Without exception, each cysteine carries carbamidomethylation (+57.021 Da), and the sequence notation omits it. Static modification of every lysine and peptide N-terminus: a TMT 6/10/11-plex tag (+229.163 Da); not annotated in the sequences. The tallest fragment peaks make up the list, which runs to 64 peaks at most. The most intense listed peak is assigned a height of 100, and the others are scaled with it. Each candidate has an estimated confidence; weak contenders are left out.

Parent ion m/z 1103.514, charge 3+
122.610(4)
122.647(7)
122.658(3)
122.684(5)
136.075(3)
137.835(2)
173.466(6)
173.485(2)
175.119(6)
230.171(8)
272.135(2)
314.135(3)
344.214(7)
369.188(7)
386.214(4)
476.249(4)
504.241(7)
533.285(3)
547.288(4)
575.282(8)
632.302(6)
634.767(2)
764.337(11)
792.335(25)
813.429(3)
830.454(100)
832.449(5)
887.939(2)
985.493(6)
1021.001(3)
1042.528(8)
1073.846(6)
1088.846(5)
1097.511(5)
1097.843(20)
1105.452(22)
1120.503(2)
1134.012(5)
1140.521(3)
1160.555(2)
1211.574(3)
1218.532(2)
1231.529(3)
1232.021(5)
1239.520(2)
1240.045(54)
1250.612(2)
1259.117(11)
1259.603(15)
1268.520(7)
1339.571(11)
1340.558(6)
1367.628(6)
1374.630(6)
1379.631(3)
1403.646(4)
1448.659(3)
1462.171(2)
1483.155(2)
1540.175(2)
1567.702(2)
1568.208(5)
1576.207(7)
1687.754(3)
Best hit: NCAGCPTDYAPVCATGWRPDPVTFPNR
How sure: confident, 99%
Other contenders: n/a
Monoisotopic mass: 3307.5164 Da; Matched intensity: 78%; Backbone bonds with an ion: 13 of 26; Protein's organism: Chlamydomonas reinhardtii; Neutral mass: 3307.520 Da
Fragment matches: y_1 = 175.12, y_3 = 386.21, y_4 = 533.29, y_7 = 830.45, y_9 = 1042.53, y_17^2+ = 985.49, y_18^2+ = 1021.00, y_22^2+ = 1259.12, y_24^2+ = 1367.63, y_26^2+ = 1483.16, b_1 = 344.21, b_2 = 504.24, b_3 = 575.28, b_4 = 632.30, b_5 = 792.34, b_8 = 1105.45, b_9 = 1268.52, b_10 = 1339.57, b_18^2+ = 1134.01, b_20^2+ = 1240.05, b_24^2+ = 1462.17, b_26^2+ = 1567.70, y_2-NH3 = 272.14, y_3-NH3 = 369.19, y_7-NH3 = 813.43, y_22-NH3^2+ = 1250.61, b_20-NH3^2+ = 1231.53, b_23-H2O^2+ = 1379.63, a_2 = 476.25, a_3 = 547.29, a_5 = 764.34, precursor-H2O^3+ = 1097.51, precursor-NH3^3+ = 1097.84, int(PTD) = 314.14, Imm-Y = 136.08, intact tag = 230.17, b_20-NH3^2+ iso1 = 1232.02, b_26^2+ iso1 = 1568.21

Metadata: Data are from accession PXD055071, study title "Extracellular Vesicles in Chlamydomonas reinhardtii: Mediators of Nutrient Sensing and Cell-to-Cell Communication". The sample under study is from Chlamydomonas reinhardtii. The sample: material: extracellular vesicles from culture medium. Proteins were subjected to digestion with trypsin. Run on Orbitrap Fusion, fragmented with HCD.